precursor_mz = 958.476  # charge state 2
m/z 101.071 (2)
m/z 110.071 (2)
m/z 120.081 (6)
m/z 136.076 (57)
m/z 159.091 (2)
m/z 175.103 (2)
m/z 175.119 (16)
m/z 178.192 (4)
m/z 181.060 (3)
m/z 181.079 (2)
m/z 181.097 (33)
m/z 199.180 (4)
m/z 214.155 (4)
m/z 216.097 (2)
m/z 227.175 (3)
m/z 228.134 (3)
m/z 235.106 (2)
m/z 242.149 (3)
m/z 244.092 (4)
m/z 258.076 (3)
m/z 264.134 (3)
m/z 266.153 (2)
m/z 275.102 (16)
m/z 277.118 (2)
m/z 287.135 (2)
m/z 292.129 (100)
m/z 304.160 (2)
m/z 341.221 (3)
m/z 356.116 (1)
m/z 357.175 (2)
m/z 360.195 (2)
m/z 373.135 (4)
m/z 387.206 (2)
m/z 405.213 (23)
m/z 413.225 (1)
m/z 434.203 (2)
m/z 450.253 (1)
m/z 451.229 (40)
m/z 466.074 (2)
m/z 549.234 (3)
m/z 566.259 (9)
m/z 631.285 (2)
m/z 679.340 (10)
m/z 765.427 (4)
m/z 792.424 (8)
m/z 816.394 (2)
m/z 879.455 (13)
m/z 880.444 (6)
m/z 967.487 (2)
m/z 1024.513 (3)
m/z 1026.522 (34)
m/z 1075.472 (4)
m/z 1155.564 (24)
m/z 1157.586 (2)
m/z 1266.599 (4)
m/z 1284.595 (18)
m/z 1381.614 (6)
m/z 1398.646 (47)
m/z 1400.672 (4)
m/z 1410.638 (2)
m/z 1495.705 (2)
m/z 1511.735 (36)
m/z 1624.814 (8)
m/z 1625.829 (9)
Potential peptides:
#1 YQIINEEFSLLDFER [0.85]
#2 YQIINEEFSILDFER [0.15]
Mass alone cannot separate the I and L versions.
Calculated mass: 1914.9363 Da; Share of listed intensity explained: 82%; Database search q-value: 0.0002; Stretches of unproven order: Y1-Q2, N5-E6
Peak assignments (top candidate):
immonium Q: 101.071
immonium F: 120.081
immonium Y: 136.076
y1: 175.119
internal II-CO: 199.180
internal QI-CO: 214.155
internal NE-CO: 216.097
internal II: 227.175
internal IN: 228.134
internal FS: 235.106
internal QI: 242.149
internal NE: 244.092
a2: 264.134
b2-NH3: 275.102
internal EF: 277.118
y2-NH3: 287.135
b2: 292.129
y2: 304.160
internal INE: 357.175
internal NEE: 373.135
b3-H2O: 387.206
b3: 405.213
y3-NH3: 434.203
y3: 451.229
y4-NH3: 549.234
y4: 566.259
y5: 679.340
y6: 792.424
y7: 879.455
y8: 1026.522
y9: 1155.564
y10-H2O: 1266.599
y11-NH3: 1381.614
y11: 1398.646
y12: 1511.735
y13: 1624.814
y13 isotope: 1625.829

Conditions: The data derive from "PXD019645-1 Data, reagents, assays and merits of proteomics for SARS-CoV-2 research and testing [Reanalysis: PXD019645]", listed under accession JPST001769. The proteins had been digested by trypsin. The data come from Orbitrap Fusion Lumos.